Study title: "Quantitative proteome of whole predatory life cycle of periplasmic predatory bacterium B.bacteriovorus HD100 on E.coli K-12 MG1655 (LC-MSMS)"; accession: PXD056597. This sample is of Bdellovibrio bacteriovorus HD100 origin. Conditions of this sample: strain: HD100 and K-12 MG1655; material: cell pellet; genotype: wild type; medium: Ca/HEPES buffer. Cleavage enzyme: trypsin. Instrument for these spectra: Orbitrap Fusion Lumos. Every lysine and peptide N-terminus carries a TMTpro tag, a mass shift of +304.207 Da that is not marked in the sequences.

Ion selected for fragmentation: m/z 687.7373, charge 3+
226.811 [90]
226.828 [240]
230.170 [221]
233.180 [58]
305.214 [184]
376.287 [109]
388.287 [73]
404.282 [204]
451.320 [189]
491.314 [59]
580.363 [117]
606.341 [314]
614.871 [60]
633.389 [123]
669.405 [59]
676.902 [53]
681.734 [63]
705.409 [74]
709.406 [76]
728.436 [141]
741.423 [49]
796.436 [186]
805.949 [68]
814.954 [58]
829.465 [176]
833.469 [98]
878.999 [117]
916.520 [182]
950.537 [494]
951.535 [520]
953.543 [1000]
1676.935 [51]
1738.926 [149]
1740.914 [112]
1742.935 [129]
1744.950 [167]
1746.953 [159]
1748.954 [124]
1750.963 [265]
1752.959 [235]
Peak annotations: 451.320 = y1; 580.363 = y2; 709.406 = y3; 796.436 = y4; 614.871 = y5 2+; 728.436 = y7 2+; 829.465 = y9 2+; 404.282 = b1; 491.314 = b2; 606.341 = b3; 705.409 = b4; 833.469 = b5; 633.389 = b6 2+; 676.902 = b7 2+; 741.423 = b8 2+; 805.949 = b9 2+; 376.287 = a1; 681.734 = prec-H2O 3+; 305.214 = tag ion
Top hit: VSDVQKSEEK
Confidence: confident
Molecular formula: C71[13C]21H156N16[15N]6O29; Share of listed intensity explained: 34%; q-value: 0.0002; Protein: Uncharacterized protein (Bd2005, Q6MLK3); Protein positions: 36-45; Protein's organism: Bdellovibrio bacteriovorus; Precursor neutral mass: 2060.190 Da